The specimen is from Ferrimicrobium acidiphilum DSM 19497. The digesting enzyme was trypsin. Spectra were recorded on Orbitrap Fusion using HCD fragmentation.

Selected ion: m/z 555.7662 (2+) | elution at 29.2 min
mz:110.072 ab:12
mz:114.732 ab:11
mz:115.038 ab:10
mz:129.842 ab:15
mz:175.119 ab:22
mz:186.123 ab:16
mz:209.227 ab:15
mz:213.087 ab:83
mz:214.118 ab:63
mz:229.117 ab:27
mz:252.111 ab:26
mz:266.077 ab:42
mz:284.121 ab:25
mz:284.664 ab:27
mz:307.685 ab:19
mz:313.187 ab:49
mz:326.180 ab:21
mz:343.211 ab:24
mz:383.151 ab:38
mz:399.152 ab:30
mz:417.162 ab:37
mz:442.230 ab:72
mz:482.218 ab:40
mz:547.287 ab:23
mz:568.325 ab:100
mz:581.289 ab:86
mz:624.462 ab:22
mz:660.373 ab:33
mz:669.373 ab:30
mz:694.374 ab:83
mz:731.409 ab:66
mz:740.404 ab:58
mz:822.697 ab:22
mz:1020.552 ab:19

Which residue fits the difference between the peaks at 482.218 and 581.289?
Peak-to-peak difference 99.071; matches valine (V), residue mass 99.068.

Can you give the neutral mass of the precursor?
Using (m/z − 1.00728) × 2, the mass is 1109.518 Da.

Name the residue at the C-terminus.
Aspartate, i.e. D.

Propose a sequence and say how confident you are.
NHMVVLPDAD
Confidence in the match: 99%

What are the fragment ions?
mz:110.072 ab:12 H immonium
mz:114.732 ab:11 none
mz:115.038 ab:10 none
mz:129.842 ab:15 none
mz:175.119 ab:22 none
mz:186.123 ab:16 none
mz:209.227 ab:15 none
mz:213.087 ab:83 none
mz:214.118 ab:63 none
mz:229.117 ab:27 none
mz:252.111 ab:26 b2
mz:266.077 ab:42 none
mz:284.121 ab:25 none
mz:284.664 ab:27 none
mz:307.685 ab:19 none
mz:313.187 ab:49 none
mz:326.180 ab:21 none
mz:343.211 ab:24 none
mz:383.151 ab:38 b3
mz:399.152 ab:30 y4-H2O
mz:417.162 ab:37 y4
mz:442.230 ab:72 none
mz:482.218 ab:40 b4
mz:547.287 ab:23 none
mz:568.325 ab:100 none
mz:581.289 ab:86 b5
mz:624.462 ab:22 none
mz:660.373 ab:33 none
mz:669.373 ab:30 none
mz:694.374 ab:83 b6
mz:731.409 ab:66 none
mz:740.404 ab:58 none
mz:822.697 ab:22 none
mz:1020.552 ab:19 none

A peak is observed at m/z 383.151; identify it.
m/z 383.151 is b3: the first 3 residues (NHM), charge 1+.

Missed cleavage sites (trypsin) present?
It has none.

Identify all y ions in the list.
y4.

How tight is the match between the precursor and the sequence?
Error in ppm: +0.3 (calculated m/z 555.7660).